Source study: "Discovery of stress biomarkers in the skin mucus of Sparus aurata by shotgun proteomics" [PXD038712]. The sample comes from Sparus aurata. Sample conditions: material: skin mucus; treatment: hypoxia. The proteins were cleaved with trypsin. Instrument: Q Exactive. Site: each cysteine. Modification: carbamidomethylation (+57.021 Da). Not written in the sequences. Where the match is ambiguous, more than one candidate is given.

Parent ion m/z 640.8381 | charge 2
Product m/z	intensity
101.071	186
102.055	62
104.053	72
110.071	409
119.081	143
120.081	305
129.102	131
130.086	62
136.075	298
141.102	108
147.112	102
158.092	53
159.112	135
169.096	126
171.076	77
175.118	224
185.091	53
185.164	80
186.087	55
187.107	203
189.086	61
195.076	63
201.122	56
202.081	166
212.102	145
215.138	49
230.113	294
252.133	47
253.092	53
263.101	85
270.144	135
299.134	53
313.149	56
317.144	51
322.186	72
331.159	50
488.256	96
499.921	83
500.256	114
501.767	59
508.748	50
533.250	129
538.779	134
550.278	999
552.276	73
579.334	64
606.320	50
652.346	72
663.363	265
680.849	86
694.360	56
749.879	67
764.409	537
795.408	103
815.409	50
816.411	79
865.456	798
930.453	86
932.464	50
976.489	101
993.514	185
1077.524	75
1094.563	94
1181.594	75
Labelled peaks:
* 175.118 = y1 +R
* 322.186 = y2 +F
* 550.278 = y4 +PM
* 663.363 = y5 +L
* 764.409 = y6 +T
* 865.456 = y7 +T
* 993.514 = y8 +Q
* 1094.563 = y9 +T
* 1181.594 = y10 +S
* 187.107 = b2 +VS
* 158.092 = y1-NH3
* 533.250 = y4-NH3
* 976.489 = y8-NH3
* 488.256 = y8-H2O(2+)
* 538.779 = y9-H2O(2+)
* 169.096 = b2-H2O
* 270.144 = b3-H2O
* 159.112 = a2
* 171.076 = internal ST-H2O
* 189.086 = internal ST
* 212.102 = internal TQ-H2O
* 215.138 = internal TL
* 230.113 = internal TQ
* 299.134 = internal STQ-H2O
* 313.149 = internal TQT-H2O
* 317.144 = internal STQ
* 331.159 = internal TQT
* 101.071 = Imm-Q
* 104.053 = Imm-M
* 120.081 = Imm-F
ID: VSTQTTLPMFR
Estimated confidence: 0.99
Also possible: none in contention
Protein: Sorting nexin-1 (SNX1, A0A671VPE9)
Species: Sparus aurata
Precursor neutral mass: 1279.662 Da
Stretches of unproven order: P8-M9